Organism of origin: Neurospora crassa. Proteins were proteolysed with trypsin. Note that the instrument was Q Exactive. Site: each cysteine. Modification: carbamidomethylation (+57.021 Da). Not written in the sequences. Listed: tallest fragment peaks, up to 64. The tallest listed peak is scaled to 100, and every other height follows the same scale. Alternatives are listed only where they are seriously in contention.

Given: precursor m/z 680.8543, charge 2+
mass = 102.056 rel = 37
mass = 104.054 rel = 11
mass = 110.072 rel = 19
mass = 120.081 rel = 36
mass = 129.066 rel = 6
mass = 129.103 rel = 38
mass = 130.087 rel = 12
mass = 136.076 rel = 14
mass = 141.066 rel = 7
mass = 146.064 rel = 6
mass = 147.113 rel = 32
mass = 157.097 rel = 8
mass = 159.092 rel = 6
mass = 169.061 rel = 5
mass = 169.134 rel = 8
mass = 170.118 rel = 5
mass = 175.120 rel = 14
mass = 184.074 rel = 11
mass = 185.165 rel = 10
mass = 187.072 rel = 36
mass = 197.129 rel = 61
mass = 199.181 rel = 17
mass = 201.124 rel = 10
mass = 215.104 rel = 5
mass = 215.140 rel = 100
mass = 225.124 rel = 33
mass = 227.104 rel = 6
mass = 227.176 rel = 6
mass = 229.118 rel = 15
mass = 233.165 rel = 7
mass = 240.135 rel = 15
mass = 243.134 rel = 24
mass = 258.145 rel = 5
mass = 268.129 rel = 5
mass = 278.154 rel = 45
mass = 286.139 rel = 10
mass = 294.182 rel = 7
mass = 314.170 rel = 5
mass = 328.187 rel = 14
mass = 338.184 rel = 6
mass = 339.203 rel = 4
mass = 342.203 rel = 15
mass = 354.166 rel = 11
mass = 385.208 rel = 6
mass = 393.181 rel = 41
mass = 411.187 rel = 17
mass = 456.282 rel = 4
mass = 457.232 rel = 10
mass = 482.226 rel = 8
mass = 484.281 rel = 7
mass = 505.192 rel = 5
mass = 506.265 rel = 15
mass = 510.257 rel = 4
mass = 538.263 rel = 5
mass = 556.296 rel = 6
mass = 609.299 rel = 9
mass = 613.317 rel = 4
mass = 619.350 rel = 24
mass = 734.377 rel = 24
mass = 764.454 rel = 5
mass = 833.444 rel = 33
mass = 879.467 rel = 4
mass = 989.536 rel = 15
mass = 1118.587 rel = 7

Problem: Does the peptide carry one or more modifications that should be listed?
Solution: Nope.

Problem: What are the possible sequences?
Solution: ELEGVVDLIDMK, 99%

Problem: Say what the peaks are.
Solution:
* 215.14 = a2
* 278.15 = y2
* 393.18 = y3
* 129.10 = y1-H2O
* 102.06 = a1
* 187.07 = internal EG
* 225.12 = b2-H2O
* 833.44 = y7
* 147.11 = y1
* 734.38 = y6
* 619.35 = y5
* 243.13 = b2
* 411.19 = b4-H2O
* 199.18 = internal LI-CO
* 989.54 = y9
* 342.20 = internal DLI
* 506.27 = y4
* 229.12 = internal DL
* 328.19 = internal VDL
* 130.09 = y1-NH3
* 354.17 = b3-H2O
* 104.05 = immonium M
* 457.23 = internal DLID
* 201.12 = internal DL-CO
* 286.14 = internal EGV
* 157.10 = internal GV
* 1118.59 = y10
* 227.18 = internal LI
* 385.21 = internal EGVV
* 215.10 = internal VD
* 169.06 = internal EG-H2O
* 314.17 = internal VVD
* 268.13 = internal EGV-H2O
* 510.26 = b5-H2O

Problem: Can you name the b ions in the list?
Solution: b2.

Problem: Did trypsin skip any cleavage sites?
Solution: Zero missed sites.

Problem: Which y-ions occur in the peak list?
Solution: y1, y2, y3, y4, y5, y6, y7, y9 and y10.

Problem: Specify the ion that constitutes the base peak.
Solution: You are looking at a2 at m/z 215.140, which corresponds to the first 2 residues (EL), charge 1+, minus CO.